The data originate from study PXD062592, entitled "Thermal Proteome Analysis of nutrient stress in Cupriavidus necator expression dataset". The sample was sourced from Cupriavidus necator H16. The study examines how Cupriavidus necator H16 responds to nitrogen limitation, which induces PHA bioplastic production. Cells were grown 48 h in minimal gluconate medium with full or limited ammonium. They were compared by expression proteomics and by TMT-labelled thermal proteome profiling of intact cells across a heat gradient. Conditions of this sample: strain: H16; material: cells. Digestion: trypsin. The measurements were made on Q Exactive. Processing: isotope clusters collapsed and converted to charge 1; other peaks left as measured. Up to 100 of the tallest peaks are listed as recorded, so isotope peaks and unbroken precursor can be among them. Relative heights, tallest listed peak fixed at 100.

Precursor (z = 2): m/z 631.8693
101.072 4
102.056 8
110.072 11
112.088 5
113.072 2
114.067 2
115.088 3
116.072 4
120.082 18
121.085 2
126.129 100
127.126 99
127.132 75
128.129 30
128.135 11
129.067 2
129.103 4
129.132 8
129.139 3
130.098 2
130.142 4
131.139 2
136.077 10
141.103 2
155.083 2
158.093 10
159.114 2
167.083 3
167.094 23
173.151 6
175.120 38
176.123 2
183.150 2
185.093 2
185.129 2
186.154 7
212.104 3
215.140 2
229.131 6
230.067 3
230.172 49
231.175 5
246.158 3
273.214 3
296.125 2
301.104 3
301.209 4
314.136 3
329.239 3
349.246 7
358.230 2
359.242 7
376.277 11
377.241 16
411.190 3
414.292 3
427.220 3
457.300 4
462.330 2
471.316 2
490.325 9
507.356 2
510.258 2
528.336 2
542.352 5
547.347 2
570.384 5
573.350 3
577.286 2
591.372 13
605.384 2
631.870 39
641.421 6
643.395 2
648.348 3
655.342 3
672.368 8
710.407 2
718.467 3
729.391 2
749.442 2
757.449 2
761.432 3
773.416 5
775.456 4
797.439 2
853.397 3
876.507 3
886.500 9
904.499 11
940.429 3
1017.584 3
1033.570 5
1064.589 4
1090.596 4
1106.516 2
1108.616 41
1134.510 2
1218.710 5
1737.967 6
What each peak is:
y1: 175.120
y2: 246.158
y3: 359.242
y6: 672.368
y7: 773.416
y8: 886.500
b1: 377.241
b2: 490.325
b3: 591.372
b5: 775.456
b6: 904.499
b7: 1017.584
y1-NH3: 158.093
y2-NH3: 229.131
y6-NH3: 655.342
b5-H2O: 757.449
a1: 349.246
a2: 462.330
a6: 876.507
precursor++: 631.870
PSE-H2O internal: 296.125
PSE internal: 314.136
PSEL internal: 427.220
imm. E: 102.056
imm. R-NH3: 112.088
imm. F: 120.082
tag ion: 230.172
reporter ion: 126.129
reporter ion: 127.126
reporter ion: 127.132
reporter ion: 128.129
reporter ion: 128.135
reporter ion: 129.132
reporter ion: 129.139
reporter ion: 130.142
reporter ion: 131.139
imm. F isotope: 121.085
y1 isotope: 176.123
tag ion isotope: 231.175
Peptide candidates:
1) [TMT6plex]-FITPSELAR (confidence 99%)
PTMs: a TMT 6/10/11-plex tag on the N-terminus; Formula: C55[13C]4H96N13[15N]O16; Calculated monoisotopic mass: 1261.7233 Da; Backbone bonds with an ion: 7 of 8; Protein match: Ubiquinone biosynthesis O-methyltransferase (ubiG, Q0KDI7); Protein positions: 201-209; Neutral mass: 1261.724 Da; Residues the ladder does not order: P4-S5